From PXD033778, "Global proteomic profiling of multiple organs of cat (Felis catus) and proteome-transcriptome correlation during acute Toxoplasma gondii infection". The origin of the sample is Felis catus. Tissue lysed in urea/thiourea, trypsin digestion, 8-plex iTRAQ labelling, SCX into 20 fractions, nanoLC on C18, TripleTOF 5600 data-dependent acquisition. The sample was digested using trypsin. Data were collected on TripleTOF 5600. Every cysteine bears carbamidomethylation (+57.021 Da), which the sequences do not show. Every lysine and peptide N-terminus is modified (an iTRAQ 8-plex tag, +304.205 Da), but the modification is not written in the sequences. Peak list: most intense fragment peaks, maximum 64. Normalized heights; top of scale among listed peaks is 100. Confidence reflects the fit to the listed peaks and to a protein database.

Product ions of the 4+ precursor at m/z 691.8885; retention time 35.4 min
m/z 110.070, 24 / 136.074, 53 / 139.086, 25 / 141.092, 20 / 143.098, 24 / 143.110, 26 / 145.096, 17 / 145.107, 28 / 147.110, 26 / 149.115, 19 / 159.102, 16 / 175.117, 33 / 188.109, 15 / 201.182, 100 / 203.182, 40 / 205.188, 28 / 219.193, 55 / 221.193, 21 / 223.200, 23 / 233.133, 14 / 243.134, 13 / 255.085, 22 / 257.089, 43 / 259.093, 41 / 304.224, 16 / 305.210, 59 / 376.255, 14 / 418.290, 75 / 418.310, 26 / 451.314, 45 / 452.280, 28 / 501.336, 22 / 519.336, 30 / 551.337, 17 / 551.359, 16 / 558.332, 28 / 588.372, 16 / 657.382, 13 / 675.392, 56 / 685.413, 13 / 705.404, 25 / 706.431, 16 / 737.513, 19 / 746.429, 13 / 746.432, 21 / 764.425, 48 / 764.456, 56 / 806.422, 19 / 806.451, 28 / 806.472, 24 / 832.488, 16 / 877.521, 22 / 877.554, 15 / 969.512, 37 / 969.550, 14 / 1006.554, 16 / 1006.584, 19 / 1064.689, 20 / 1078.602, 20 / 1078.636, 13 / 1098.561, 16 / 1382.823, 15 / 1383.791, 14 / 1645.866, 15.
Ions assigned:
175.117,y1 +R
558.332,y5
705.404,y6 +F
806.451,y7 +T
969.512,y8 +Y
1098.561,y9 +E
1645.866,y11 +DK
418.290,b1 +L
519.336,b2 +T
764.456,b5 +SSA
877.521,b6 +L
1006.584,b7 +E
501.336,b2-H2O
588.372,b3-H2O
675.392,b4-H2O
746.432,b5-H2O
136.074,immonium Y
305.210,intact tag
Leading candidate: LTSSALELDKEYTFGQVVR (confidence 99%)
Calculated mass: 2763.5268 Da; Mass error: -0.7 ppm; Explained intensity: 35%; Backbone bonds with an ion: 12 of 18; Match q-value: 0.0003; Protein's organism: Felis catus; Precursor neutral mass: 2763.525 Da; Stretches of unproven order: S3-A5, D9-K10, G15-V18